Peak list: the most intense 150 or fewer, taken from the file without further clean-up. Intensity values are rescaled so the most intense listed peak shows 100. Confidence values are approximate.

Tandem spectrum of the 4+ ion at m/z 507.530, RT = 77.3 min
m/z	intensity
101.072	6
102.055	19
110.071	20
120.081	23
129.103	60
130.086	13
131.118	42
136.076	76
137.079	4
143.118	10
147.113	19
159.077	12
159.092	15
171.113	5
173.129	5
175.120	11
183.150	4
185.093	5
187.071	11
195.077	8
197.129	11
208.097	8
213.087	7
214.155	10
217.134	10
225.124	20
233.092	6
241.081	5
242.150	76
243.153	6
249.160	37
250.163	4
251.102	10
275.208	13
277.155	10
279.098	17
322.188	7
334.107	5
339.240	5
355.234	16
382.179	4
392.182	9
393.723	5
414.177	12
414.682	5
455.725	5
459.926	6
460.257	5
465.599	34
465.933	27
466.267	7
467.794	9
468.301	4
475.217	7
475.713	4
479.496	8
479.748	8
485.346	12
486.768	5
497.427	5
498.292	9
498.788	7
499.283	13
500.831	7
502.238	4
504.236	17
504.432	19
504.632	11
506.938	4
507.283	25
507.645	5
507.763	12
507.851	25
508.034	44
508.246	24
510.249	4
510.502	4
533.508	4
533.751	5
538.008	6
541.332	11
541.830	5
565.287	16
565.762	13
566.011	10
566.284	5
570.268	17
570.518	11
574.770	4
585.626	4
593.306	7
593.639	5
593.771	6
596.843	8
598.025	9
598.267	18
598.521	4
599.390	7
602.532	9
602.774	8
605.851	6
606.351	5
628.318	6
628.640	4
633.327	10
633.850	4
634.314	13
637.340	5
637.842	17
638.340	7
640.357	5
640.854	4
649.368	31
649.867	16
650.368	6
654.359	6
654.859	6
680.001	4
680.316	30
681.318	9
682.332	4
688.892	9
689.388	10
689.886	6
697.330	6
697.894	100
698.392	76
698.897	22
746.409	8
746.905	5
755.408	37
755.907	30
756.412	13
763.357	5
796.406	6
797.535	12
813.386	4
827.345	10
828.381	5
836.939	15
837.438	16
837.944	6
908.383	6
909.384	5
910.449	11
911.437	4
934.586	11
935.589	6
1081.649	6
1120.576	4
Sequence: LQLYDPSEFHVVNPLKK (0.99)
Modifications: none | Formula: C95H147N23O26 | Theoretical neutral mass: 2026.0888 Da | Matched intensity: 58% | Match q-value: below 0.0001
Peak assignments:
101.072,imm(Q)
102.055,imm(E)
110.071,imm(H)
120.081,imm(F)
129.103,y1-H2O+
130.086,y1-NH3+
136.076,imm(Y)
137.079,imm(Y) M+1
147.113,y1+
185.093,internal PS
213.087,internal DP
214.155,a2+
225.124,b2-NH3+
242.150,b2+
243.153,b2+ M+1
249.160,internal LY-CO
250.163,internal LY-CO M+1
251.102,internal YD-CO
275.208,y2+
277.155,internal LY
279.098,internal YD
339.240,internal PLK
355.234,b3+
392.182,internal LYD
414.177,internal EFH
465.599,y12+++
465.933,y12+++ M+1
466.267,y12+++ M+2
467.794,y8++
485.346,y4+
541.332,y9++
541.830,y9++ M+1
596.843,y10-H2O++
598.267,internal PSEFH
599.390,y5+
605.851,y10++
606.351,y10++ M+1
633.327,b5+
640.357,y11-H2O++
640.854,y11-H2O++ M+1
649.368,y11++
649.867,y11++ M+1
650.368,y11++ M+2
688.892,y12-H2O++
689.388,y12-NH3++
689.886,y12-NH3++ M+1
697.330,internal PSEFHV
697.894,y12++
698.392,y12++ M+1
698.897,y12++ M+2
746.409,y13-H2O++
746.905,y13-H2O++ M+1
755.408,y13++
755.907,y13++ M+1
756.412,y13++ M+2
836.939,y14++
837.438,y14++ M+1
837.944,y14++ M+2
934.586,y8+
935.589,y8+ M+1
1081.649,y9+

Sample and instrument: The sample: material: tempeh; extract: SDS lysate, S-Trap tryptic peptides. The proteins had been digested by trypsin. Recorded with HCD fragmentation (instrument: Orbitrap Exploris 480).